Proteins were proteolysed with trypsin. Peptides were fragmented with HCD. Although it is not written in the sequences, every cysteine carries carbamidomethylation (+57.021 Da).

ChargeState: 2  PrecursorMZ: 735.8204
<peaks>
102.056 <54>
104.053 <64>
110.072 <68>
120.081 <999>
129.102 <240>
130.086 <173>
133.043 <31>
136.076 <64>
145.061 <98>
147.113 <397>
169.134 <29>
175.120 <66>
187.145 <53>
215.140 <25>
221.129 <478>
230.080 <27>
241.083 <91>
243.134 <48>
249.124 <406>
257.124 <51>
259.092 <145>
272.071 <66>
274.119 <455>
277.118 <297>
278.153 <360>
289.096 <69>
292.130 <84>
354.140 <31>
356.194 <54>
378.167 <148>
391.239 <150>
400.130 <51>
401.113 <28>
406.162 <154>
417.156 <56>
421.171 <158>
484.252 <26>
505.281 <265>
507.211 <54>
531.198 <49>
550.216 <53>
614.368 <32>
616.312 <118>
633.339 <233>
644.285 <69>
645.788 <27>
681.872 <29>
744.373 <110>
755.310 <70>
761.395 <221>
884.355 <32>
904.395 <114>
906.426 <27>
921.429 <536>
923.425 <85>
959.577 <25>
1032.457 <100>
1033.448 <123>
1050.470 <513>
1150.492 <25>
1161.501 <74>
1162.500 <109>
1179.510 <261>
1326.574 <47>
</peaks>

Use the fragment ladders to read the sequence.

Since the precursor at m/z 735.8204 has charge 2+, its neutral mass is 1469.626 Da.

y fragments, read from the C-terminus, starting with one water and one proton (19.018):
y1 147.113: +128.095 = K
y2 278.153: +131.040 = M
y3 391.239: +113.086 = L/I
y4 505.281: +114.042 = N
y5 633.339: +128.058 = Q
y6 761.395: +128.056 = Q
y7 921.429: +160.034 = C(+57.02)
y8 1050.470: +129.041 = E
y9 1179.510: +129.040 = E
y10 1326.574: +147.064 = F
Subtracting the last y ion from MH+: 144.06 = a gap that fits G + S (order open)

b series read N-terminus first; origin at a proton (1.007):
b ion 145.061: +144.054 = a gap that fits G + S (order open)
b ion 292.130: +147.069 = F
b ion 421.171: +129.041 = E
b ion 550.216: +129.045 = E

Partial sequence: <gap 144.054>FEECQQNLMK. Mass does not tell L from I, so L stands for either.

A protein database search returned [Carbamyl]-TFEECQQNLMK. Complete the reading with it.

144.054: [Carbamyl]-T, 144.053 by calculation
Its calculated mass is 1469.628 Da, and the precursor gives 1469.626.

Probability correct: 99%
Ions assigned:
147.11,y1
278.15,y2
391.24,y3
505.28,y4
633.34,y5
761.40,y6
921.43,y7
1050.47,y8
1179.51,y9
1326.57,y10
145.06,b1
292.13,b2
421.17,b3
550.22,b4
129.10,y1-H2O
130.09,y1-NH3
616.31,y5-NH3
744.37,y6-NH3
904.40,y7-NH3
1032.46,y8-H2O
1033.45,y8-NH3
1161.50,y9-H2O
274.12,b2-H2O
241.08,int(EE-H2O)
249.12,int(FE-CO)
257.12,int(QQ)
259.09,int(EE)
277.12,int(FE)
289.10,int(CQ)
356.19,int(QNL)
406.16,int(FEE)
417.16,int(CQQ)
484.25,int(QQNL)
531.20,int(CQQN)
102.06,Imm-E
104.05,Imm-M
120.08,Imm-F
133.04,Imm-C(cam)